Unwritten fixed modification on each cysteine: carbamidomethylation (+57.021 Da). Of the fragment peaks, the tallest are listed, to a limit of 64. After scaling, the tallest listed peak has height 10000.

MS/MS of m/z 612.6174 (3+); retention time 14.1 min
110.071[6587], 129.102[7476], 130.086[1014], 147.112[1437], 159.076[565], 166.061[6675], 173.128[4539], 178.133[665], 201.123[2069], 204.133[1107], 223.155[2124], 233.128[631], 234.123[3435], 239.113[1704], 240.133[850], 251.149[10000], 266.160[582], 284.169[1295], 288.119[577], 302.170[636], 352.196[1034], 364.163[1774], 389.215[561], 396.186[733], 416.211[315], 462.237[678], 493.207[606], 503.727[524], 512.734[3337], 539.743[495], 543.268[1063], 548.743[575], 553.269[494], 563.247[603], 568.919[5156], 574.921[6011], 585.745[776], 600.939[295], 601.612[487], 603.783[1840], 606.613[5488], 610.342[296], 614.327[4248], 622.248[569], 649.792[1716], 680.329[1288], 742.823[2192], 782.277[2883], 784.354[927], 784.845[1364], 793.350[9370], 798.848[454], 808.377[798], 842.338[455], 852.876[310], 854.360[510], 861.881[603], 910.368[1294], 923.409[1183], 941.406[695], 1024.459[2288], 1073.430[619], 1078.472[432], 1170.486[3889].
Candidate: none found

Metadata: The sample under study is from Homo sapiens. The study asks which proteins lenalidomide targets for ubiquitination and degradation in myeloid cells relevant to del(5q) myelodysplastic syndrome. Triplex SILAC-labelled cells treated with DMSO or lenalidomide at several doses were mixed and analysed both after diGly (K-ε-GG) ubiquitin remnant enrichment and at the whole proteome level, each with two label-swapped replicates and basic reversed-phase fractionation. Sample conditions: extract: whole proteome; method: triplex SILAC (light/medium/heavy), basic reversed-phase fractionation, Q Exactive; silac mix: light lenalidomide 1 uM, medium lenalidomide 10 uM, heavy DMSO; fraction: 11. Protein digestion was performed with trypsin. MS2 fragmentation method: HCD.